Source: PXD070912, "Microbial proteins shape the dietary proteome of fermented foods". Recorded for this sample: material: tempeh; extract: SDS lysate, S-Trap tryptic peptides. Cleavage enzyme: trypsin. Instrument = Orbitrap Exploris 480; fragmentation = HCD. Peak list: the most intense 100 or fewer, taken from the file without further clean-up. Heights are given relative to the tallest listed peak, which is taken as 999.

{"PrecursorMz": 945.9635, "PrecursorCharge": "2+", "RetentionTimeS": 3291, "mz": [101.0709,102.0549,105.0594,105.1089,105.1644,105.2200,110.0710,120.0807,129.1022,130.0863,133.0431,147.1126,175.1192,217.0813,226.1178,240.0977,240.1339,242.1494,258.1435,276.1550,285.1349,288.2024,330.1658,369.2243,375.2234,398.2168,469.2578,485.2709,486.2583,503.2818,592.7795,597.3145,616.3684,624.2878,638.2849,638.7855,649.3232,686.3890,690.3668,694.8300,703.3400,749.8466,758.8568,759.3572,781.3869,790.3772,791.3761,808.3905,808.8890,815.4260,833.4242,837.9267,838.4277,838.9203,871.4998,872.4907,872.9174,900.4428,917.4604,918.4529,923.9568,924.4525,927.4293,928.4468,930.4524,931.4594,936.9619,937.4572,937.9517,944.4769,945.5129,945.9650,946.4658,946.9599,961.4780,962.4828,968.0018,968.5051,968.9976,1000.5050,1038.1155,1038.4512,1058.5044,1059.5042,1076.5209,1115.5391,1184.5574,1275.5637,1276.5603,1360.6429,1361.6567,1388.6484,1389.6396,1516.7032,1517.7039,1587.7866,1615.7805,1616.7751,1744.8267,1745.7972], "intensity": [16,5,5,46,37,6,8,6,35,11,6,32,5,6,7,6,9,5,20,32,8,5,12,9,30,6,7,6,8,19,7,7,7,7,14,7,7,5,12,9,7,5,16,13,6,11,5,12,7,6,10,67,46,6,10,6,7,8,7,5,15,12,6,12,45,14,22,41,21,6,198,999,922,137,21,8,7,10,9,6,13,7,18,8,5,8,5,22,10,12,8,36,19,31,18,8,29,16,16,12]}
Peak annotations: 147.11 = y1 +K; 276.16 = y2 +E; 375.22 = y3 +V; 503.28 = y4 +Q; 616.37 = y5 +I; 833.42 = y7 +GC[Carbamidomethyl]; 961.48 = y8 +Q; 781.39 = y13^2+; 837.93 = y14^2+ +L; 217.08 = b2 +TD; 330.17 = b3 +L; 686.39 = b6 +LSR; 815.43 = b7 +E; 930.45 = b8 +D; 1058.50 = b9 +Q; 1115.54 = b10 +G; 1275.56 = b11 +C[Carbamidomethyl]; 638.28 = b11^2+; 1388.65 = b12 +I; 694.83 = b12^2+; 1516.70 = b13 +Q; 758.86 = b13^2+; 1615.78 = b14 +V; 808.39 = b14^2+; 1744.83 = b15 +E; 872.92 = b15^2+; 129.10 = y1-H2O; 130.09 = y1-NH3; 258.14 = y2-H2O; 485.27 = y4-H2O; 486.26 = y4-NH3; 749.85 = b13-H2O^2+; 1587.79 = a14; 936.96 = p-H2O^2+; 937.46 = p-NH3^2+; 945.97 = p^2+; 242.15 = internal IQ; 101.07 = immonium Q; 102.05 = immonium E; 133.04 = immonium C(cam); 638.79 = b11^2+ isotope; 759.36 = b13^2+ isotope; 808.89 = b14^2+ isotope; 838.43 = y14^2+ isotope; 931.46 = b8 isotope; 937.95 = p-NH3^2+ isotope; 946.47 = p^2+ isotope; 946.96 = p^2+ 2nd isotope; 962.48 = y8 isotope; 1059.50 = b9 isotope; 1276.56 = b11 isotope; 1517.70 = b13 isotope; 1616.78 = b14 isotope
Proposed peptides:
- TDLLSREDQGC[Carbamidomethyl]IQVEK - 99%
PTMs: carbamidomethylation on C11
Formula: C77H131N23O30S
Cleavages seen: 12 of 15
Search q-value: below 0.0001
Precursor neutral mass: 1889.912 Da
Residues the ladder does not order: T1-D2, L4-R6